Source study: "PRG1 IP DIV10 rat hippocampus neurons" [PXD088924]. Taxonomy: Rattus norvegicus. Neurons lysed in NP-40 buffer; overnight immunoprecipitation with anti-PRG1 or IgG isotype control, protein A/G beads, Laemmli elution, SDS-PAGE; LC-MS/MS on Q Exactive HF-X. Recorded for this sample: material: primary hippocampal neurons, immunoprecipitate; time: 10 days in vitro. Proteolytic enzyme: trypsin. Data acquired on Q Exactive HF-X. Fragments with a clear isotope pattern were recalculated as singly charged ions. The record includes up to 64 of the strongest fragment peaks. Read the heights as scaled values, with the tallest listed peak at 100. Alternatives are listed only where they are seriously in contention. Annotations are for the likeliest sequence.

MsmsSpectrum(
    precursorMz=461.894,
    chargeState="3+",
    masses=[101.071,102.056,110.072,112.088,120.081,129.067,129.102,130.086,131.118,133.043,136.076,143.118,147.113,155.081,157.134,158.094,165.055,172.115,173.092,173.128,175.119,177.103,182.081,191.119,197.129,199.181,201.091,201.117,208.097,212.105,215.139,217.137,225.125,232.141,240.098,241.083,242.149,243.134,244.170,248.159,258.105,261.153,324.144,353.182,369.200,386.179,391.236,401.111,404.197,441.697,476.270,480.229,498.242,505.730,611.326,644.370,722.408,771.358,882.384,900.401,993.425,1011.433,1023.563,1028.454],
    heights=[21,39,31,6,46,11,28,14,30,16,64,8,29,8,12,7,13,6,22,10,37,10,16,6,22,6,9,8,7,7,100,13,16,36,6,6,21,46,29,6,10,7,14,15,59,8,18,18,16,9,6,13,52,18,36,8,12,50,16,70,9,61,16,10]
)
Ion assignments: 175.12 = y1 +R | 232.14 = y2 +G | 369.20 = y3 +H | 498.24 = y4 +E | 611.33 = y5 +L | 771.36 = y6 +C(cam) | 386.18 = y6^2+ | 900.40 = y7 +E | 1028.45 = y8 +Q | 243.13 = b2 +LE | 158.09 = y1-NH3 | 480.23 = y4-H2O | 882.38 = y7-H2O | 441.70 = y7-H2O^2+ | 1011.43 = y8-NH3 | 505.73 = y8-H2O^2+ | 225.13 = b2-H2O | 215.14 = a2 | 242.15 = internal LQ | 101.07 = imm(Q) | 102.06 = imm(E) | 110.07 = imm(H) | 112.09 = imm(R-NH3) | 133.04 = imm(C(cam))
Candidate sequences:
#1 LELQEC(cam)LEHGR: high, 99%
Molecular formula: C57H94N18O20S; Calculated monoisotopic mass: 1382.6612 Da; Matched intensity: 57%; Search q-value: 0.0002; Organism: Rattus norvegicus; Neutral mass: 1382.660 Da; Stretches of unproven order: L1-E2